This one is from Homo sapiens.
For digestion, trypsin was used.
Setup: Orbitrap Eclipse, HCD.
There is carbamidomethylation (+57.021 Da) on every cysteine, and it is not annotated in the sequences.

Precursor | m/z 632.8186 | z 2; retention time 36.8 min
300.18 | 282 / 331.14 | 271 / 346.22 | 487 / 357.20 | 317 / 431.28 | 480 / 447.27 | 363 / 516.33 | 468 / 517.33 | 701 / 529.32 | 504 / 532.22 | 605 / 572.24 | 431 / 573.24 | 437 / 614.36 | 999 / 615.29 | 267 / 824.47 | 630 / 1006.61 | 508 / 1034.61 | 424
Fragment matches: 517.33 -> y3 | 1034.61 -> y8 | 532.22 -> b5
Proposed sequence: DDSTLSER(+10.01)R(+10.01)R(+10.01) [30%]
Measured neutral mass: 1263.623 Da